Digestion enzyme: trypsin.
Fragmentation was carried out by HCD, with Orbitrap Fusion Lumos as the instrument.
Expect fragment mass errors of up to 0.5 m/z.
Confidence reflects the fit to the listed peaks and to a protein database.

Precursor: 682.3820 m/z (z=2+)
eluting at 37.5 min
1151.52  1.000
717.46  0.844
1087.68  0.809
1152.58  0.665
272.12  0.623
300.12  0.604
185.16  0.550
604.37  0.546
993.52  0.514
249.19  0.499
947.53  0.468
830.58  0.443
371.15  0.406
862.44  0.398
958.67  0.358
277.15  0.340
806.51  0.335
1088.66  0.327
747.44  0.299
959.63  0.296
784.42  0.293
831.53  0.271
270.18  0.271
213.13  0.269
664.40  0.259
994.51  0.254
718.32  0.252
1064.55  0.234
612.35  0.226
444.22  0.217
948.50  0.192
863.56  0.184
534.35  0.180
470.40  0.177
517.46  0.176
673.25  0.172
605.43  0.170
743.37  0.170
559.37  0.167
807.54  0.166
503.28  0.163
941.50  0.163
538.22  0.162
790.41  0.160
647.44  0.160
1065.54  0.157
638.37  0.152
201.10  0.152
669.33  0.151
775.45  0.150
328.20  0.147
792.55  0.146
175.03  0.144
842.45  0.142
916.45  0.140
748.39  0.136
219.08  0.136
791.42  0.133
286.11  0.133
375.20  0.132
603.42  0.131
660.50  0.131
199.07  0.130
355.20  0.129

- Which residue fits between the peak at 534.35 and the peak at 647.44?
  The spacing of 113.09 matches leucine or isoleucine (L/I), whose residue mass is 113.08.

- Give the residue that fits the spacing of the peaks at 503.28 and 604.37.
  The difference is 101.09, which corresponds to threonine (T), residue mass 101.05.

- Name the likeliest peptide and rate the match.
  {"YLEQIITQISR": "confident, 99%"}

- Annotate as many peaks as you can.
  717.46 y6, 1087.68 y9, 604.37 y5, 249.19 a2, 830.58 y7, 958.67 y8, 277.15 b2, 1088.66 y9 M+1, 831.53 y7 M+1, 718.32 y6 M+1, 534.35 b4, 605.43 y5 M+1, 743.37 b6-NH3, 503.28 y4, 647.44 b5, 175.03 y1, 375.20 y3

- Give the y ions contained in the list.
  y1, y3, y4, y5, y6, y7, y8 and y9.

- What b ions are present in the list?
  b2, b4 and b5.

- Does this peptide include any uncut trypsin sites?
  Zero missed sites.